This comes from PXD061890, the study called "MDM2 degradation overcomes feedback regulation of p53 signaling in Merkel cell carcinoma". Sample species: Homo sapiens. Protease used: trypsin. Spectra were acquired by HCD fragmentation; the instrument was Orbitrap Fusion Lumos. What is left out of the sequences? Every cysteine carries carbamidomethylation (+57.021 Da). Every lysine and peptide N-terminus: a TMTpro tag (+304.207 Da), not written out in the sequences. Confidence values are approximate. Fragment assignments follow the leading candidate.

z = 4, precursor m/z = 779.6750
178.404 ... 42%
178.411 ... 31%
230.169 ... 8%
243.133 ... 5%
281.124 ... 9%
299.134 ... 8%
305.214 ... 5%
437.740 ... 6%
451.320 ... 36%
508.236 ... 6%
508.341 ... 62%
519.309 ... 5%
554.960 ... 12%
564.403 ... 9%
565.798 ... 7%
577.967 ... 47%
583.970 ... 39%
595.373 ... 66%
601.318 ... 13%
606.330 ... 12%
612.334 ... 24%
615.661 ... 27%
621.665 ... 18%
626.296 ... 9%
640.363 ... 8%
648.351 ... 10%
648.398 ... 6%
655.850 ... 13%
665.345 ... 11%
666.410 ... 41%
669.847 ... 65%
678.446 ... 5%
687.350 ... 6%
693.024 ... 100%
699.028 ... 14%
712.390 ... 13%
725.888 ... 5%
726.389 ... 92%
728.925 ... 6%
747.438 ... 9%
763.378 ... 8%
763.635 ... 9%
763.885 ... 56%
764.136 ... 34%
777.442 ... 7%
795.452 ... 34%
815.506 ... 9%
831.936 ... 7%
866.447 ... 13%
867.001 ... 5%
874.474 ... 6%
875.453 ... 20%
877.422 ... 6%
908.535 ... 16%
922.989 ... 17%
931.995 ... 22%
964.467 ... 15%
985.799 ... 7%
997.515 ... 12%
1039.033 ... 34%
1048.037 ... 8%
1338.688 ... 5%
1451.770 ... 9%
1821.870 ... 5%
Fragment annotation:
451.320	y1
508.341	y2
595.373	y3
666.410	y4
795.452	y5
908.535	y6
640.363	b3
874.474	b5
437.740	b5²⁺
565.798	b7²⁺
601.318	b8²⁺
1338.688	b9
669.847	b9²⁺
1451.770	b10
726.389	b10²⁺
831.936	b12²⁺
554.960	b12³⁺
875.453	b13²⁺
583.970	b13³⁺
931.995	b14²⁺
621.665	b14³⁺
997.515	b15²⁺
665.345	b15³⁺
1048.037	b16²⁺
699.028	b16³⁺
648.398	y4-H2O
777.442	y5-H2O
866.447	b13-H2O²⁺
922.989	b14-H2O²⁺
1039.033	b16-H2O²⁺
243.133	LE internal
281.124	PNS-H2O internal
299.134	PNS internal
305.214	cleaved tag
Sequences that fit:
  SFTPHQQAHIPNSIMTILEASGK 0.99
PTMs: only the fixed ones | Theoretical neutral mass: 3114.6781 Da | Intensity explained: 57% | Bonds covered: 17 of 22 | Source protein: Symplekin (SYMPK, Q92797) | Location: 1081-1103 | Stretches of unproven order: S1-T3, P4-H5, P11-N12